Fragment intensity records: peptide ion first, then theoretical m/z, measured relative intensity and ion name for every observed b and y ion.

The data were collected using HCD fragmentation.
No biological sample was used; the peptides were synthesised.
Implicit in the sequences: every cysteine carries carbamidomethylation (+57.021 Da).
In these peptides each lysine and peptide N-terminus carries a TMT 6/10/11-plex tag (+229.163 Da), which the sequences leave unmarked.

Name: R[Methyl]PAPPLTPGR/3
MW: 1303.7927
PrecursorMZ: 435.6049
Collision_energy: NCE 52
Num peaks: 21
165.1002 6 y3^2+
175.1190 100 y1
200.6471 27 b1^2+
232.1404 17 y2
249.1735 15 b2^2+
272.1661 2 y5^2+
284.6920 90 b3^2+
320.6925 3 y6^2+
329.1932 74 y3
333.2184 95 b4^2+
381.7448 22 b5^2+
400.2870 13 b1
430.2408 24 y4
497.3397 7 b2
537.3371 32 b8^2+
543.3250 14 y5
568.3768 21 b3
640.3777 29 y6
737.4304 5 y7
808.4676 1 y8
905.5203 2 y9

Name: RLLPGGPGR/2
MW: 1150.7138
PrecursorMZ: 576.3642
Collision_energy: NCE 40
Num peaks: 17
175.1190 100 y1
232.1404 3 y2
329.1932 9 y3
355.2498 4 b4^2+
383.7605 8 b5^2+
386.2146 7 y4
386.2713 39 b1
412.2712 13 b6^2+
443.2361 8 y5
460.7976 7 b7^2+
489.3083 16 b8^2+
499.3554 9 b2
540.2889 58 y6
612.4395 21 b3
653.3729 26 y7
766.4570 62 y8
823.5352 24 b6

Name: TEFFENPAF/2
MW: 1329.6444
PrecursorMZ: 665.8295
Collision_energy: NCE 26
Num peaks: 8
166.0863 3 y1
237.1234 2 y2
334.1761 16 y3
448.2191 2 y4
607.3289 11 b3
754.3973 16 b4
883.4399 25 b5
997.4828 100 b6

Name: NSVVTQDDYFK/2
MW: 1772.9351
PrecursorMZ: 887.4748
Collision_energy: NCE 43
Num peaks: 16
344.2131 55 b1
376.2757 38 y1
431.2452 100 b2
523.3442 20 y2
530.3136 58 b3
629.3820 23 b4
686.4075 19 y3
730.4297 6 b5
801.4344 8 y4
858.4882 2 b6
916.4614 3 y5
973.5152 3 b7
1044.5199 1 y6
1088.5421 5 b8
1145.5676 2 y7
1244.6360 2 y8

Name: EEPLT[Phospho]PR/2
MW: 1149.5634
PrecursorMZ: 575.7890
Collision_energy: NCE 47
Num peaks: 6
175.1190 81 y1
272.1717 100 y2
359.2128 44 b1
488.2554 63 b2
585.3082 16 b3
698.3922 8 b4

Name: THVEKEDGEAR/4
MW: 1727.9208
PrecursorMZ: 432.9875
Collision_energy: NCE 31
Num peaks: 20
175.1190 17 y1
234.6420 28 b2^2+
246.1561 27 y2
284.1762 13 b3^2+
331.2179 12 b1
348.6975 21 b4^2+
351.8867 7 b5^3+
394.9009 9 b6^3+
421.2244 3 y9^3+
432.2201 33 y4
433.2433 100 b7^3+
468.2768 95 b2
495.2646 8 b9^3+
517.2774 51 y7^2+
527.3265 4 b5^2+
547.2471 13 y5
567.3452 4 b3
581.7987 97 y8^2+
631.3329 29 y9^2+
676.2897 12 y6

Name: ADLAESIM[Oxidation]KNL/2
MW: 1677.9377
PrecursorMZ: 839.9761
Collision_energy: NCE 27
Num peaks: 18
301.2073 28 b1
416.2343 100 b2
529.3184 32 b3
600.3555 27 b4
603.4027 15 y3
717.4073 32 b9^2+
729.3980 42 b5
750.4381 15 y4
774.4288 55 b10^2+
816.4301 17 b6
863.5222 8 y5
929.5141 11 b7
950.5542 20 y6
1076.5496 7 b8
1079.5968 10 y7
1150.6339 15 y8
1263.7180 20 y9
1378.7449 6 y10

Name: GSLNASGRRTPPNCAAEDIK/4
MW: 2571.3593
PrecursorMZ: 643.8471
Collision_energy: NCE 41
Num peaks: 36
287.1917 5 b1
374.2237 15 b2
376.2757 95 y1
376.8860 2 b9^3+
475.2704 3 b12^3+
486.7748 10 b8^2+
487.3078 27 b3
489.3598 100 y2
513.2847 9 b13^3+
564.8254 8 b9^2+
566.6283 16 b14^3+
575.2922 6 y8^2+
590.3073 10 b15^3+
601.3507 46 b4
604.3867 61 y3
613.9864 7 b16^3+
615.3492 2 b10^2+
623.8186 3 y9^2+
657.0005 10 b17^3+
672.3450 26 y10^2+
695.3429 65 b18^3+
733.4293 42 y4
733.7216 3 y18^3+
759.4199 7 b6
769.4235 8 b13^2+
800.9194 3 y12^2+
804.4664 54 y5
816.4413 6 b7
849.4388 5 b14^2+
875.5035 21 y6
920.4759 4 b16^2+
972.5424 4 b8
984.9972 4 b17^2+
1035.5342 13 y7
1042.5106 11 b18^2+
1149.5771 3 y8

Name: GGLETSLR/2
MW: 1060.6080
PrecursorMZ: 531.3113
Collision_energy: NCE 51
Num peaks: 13
175.1190 100 y1
287.1917 12 b1
288.2030 11 y2
344.2131 48 b2
375.2350 8 y3
457.2972 68 b3
476.2827 16 y4
586.3398 65 b4
605.3253 4 y5
687.3875 17 b5
718.4094 2 y6
774.4195 3 b6
775.4308 4 y7

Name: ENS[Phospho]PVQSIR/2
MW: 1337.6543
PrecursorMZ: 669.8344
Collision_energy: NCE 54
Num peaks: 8
175.1190 100 y1
288.2030 17 y2
359.2128 70 b1
375.2350 14 y3
473.2557 52 b2
503.2936 6 y4
602.3621 3 y5
699.4148 12 y6

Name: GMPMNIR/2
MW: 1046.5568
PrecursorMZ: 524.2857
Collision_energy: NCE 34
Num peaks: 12
175.1190 100 y1
287.1917 26 b1
288.2030 15 y2
381.1935 2 y6^2+
402.2459 4 y3
418.2321 57 b2
515.2849 4 b3
533.2864 2 y4
630.3392 14 y5
646.3254 6 b4
760.3683 7 b5
761.3797 27 y6